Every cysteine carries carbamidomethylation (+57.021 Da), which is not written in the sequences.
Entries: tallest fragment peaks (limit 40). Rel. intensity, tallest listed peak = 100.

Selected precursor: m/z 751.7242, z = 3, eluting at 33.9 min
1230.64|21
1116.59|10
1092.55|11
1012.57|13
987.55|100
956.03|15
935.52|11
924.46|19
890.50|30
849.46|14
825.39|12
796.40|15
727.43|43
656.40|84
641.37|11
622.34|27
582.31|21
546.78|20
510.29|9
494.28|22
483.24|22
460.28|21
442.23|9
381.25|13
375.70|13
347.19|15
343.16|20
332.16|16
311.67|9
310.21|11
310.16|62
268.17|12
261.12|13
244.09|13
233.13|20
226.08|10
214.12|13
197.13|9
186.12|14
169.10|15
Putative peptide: SSPAVK[Biotin]QVNEPYAPVLAEK
Assignment confidence: 90%
Other possibilities: none
Mass error: -0.1 ppm | Share of listed intensity explained: 80% | Protein: LD30122p (Vap33, Q9W4N8) | Measured neutral mass: 2252.151 Da
Peak annotations: 347.19 is y3 | 460.28 is y4 | 656.40 is y6 | 727.43 is y7 | 890.50 is y8 | 987.55 is y9 | 494.28 is y9(2+) | 1116.59 is y10 | 1230.64 is y11 | 343.16 is b4 | 442.23 is b5 | 796.40 is b6 | 924.46 is b7 | 169.10 is int(PA) | 186.12 is int(VN-CO) | 197.13 is int(PV) | 214.12 is int(VN) | 226.08 is int(NE-H2O) | 233.13 is int(PY-CO) | 244.09 is int(NE) | 261.12 is int(PY) | 268.17 is int(PAV) | 310.21 is int(PVL) | 332.16 is int(PYA) | 381.25 is int(APVL) | 483.24 is int(K[Biotin]Q) | 510.29 is int(PVLAE) | 582.31 is int(VK[Biotin]Q) | 622.34 is int(PAVK[Biotin]) | 641.37 is int(PYAPVL) | 849.46 is int(PAVK[Biotin]QV)

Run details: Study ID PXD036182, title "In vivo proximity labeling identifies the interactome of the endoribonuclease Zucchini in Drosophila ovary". Taxonomy: Drosophila melanogaster. The sample: material: ovary; genotype: transgenic Zucchini-TurboID; treatment: bait: Zucchini-TurboID; extract: streptavidin-enriched biotinylated peptides. The sample was digested using trypsin. Setup: Orbitrap Eclipse, HCD.